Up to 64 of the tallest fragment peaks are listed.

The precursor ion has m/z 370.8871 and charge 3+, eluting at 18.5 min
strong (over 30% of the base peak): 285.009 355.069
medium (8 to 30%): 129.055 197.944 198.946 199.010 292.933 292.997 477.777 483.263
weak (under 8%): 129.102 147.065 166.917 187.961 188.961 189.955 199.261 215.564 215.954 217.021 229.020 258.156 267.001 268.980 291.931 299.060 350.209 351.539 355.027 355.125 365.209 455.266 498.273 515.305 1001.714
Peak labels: b5 (483.263) | y9++ (477.777) | y4-NH3 (498.273) | parent-NH3+++ (365.209) | y4++ (258.156) | y4 (515.305)
Candidate: RPASALPSRR
Match probability: 90%
Could also be: none found
PTMs: none
Calculated monoisotopic mass: 1109.6418 Da
Precursor mass error: -2.1 ppm
Explained intensity: 8%
Taxon: Homo sapiens
Order taken from the database: P2-A5, P7-R10

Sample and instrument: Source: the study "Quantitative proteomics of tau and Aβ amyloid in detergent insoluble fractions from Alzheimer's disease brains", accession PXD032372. This one is from Homo sapiens. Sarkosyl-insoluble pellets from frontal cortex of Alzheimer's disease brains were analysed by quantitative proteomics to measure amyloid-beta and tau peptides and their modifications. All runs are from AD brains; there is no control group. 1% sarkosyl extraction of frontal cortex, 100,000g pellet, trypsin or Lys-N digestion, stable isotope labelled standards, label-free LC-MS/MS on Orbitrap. Recorded for this sample: material: frontal cortex; clinical group: Alzheimer's disease. Enzymatic digestion was performed using trypsin. The instrument in this experiment was Orbitrap Eclipse; ions were fragmented by HCD.